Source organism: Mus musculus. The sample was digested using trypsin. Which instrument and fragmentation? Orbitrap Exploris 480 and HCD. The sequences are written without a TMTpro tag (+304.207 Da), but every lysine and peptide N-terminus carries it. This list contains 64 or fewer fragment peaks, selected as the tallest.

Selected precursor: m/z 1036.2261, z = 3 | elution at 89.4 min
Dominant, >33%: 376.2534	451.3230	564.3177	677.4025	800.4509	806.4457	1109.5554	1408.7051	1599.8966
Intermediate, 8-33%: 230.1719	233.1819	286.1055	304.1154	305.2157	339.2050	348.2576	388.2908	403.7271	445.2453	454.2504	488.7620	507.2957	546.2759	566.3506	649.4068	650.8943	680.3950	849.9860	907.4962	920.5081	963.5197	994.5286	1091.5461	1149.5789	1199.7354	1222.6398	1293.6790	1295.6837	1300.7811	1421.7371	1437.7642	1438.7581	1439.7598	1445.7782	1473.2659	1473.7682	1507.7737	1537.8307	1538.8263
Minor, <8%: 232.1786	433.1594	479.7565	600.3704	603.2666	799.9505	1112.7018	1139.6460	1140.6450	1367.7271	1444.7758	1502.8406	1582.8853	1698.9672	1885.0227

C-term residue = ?
Lysine, K.

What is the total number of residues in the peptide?
21 amino acid residues.

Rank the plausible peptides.
* AMGIETSDIADVPSDTSKNDK | confident

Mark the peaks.
b8 = 1109.5554, y9 = 1599.8966, b11 = 1408.7051, y9(2+) = 800.4509, b4 = 677.4025, b5 = 806.4457, b1 = 376.2534, b3 = 564.3177, y1 = 451.3230, b12 = 1507.7737, b2 = 507.2957, b6 = 907.4962, y6(2+) = 650.8943, b9 = 1222.6398, y10(2+) = 849.9860, y3 = 680.3950, tag ion = 305.2157, a4 = 649.4068, b10 = 1293.6790, b7 = 994.5286, y2 = 566.3506, y6 = 1300.7811, y5 = 1199.7354, a1 = 348.2576, b8-H2O = 1091.5461, int. TSD = 304.1154, int. TSD-H2O = 286.1055, int. PSDTSK = 920.5081, int. ETSD = 433.1594, y12 = 1885.0227, y10 = 1698.9672, y8 = 1502.8406, y5(2+) = 600.3704, y4 = 1112.7018

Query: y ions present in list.
y1, y2, y3, y4, y5, y6, y8, y9, y10 and y12.